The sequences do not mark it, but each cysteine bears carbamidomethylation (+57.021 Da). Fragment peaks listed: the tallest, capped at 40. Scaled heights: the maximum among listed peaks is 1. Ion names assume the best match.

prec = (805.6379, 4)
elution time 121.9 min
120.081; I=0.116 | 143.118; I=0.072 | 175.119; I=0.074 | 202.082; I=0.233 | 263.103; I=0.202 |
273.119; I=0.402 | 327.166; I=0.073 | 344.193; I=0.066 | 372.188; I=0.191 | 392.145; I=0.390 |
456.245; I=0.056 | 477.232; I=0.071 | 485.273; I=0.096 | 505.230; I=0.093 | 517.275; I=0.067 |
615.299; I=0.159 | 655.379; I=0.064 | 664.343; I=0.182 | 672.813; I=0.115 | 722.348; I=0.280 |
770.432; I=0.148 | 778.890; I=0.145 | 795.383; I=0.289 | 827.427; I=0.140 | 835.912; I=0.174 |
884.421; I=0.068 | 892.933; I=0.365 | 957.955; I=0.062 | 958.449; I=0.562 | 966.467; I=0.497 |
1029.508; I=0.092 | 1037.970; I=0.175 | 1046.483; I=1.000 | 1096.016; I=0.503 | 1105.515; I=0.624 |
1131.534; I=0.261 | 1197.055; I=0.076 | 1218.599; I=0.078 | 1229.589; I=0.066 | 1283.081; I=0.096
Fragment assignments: 120.081 Imm-F | 175.119 y1 | 202.082 b2 | 273.119 b3 | 344.193 a4 | 372.188 b4 | 485.273 b5 | 615.299 y9^2+ | 655.379 b7 | 672.813 y10^2+ | 722.348 y11^2+ | 770.432 y5 | 778.890 y12^2+ | 827.427 b9 | 835.912 y13^2+ | 884.421 y14-NH3^2+ | 892.933 y14^2+ | 957.955 y15-NH3^2+ | 966.467 y15^2+ | 1029.508 b11 | 1037.970 y16-NH3^2+ | 1046.483 y16^2+ | 1096.016 y17^2+ | 1131.534 y18^2+ | 1197.055 y19^2+ | 1229.589 y9 | 1283.081 y21^2+
Proposed sequence: SNAVLGLGDMAVCFNNLVDENTDYLYRR
Confidence in the match: high, 99%
Mods: only the fixed ones; Formula: C138H215N39O46S2; Theoretical neutral mass: 3218.5125 Da; Share of listed intensity explained: 67%; Protein match: Condensin complex subunit 1 (YCS4, Q06156); Protein positions: 995-1022; Taxon: Saccharomyces cerevisiae; Observed mass: 3218.522 Da

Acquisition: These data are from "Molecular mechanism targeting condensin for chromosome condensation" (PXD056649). The biological material was derived from Saccharomyces cerevisiae. Purified proteins crosslinked with BS3 (or EDC/NHS), resolved by SDS-PAGE, bands reduced, alkylated, digested with GluC plus trypsin or trypsin only; EASY-Spray 50 cm C18 nanoLC, Orbitrap Fusion Lumos, high/high MS and MS2 in Orbitrap. The sample: material: recombinant full-length Sgo1 with condensin holo-complex; treatment: BS3 crosslinking; extract: gel band, GluC then trypsin digest. Protease used: trypsin. Source instrument: Orbitrap Fusion Lumos.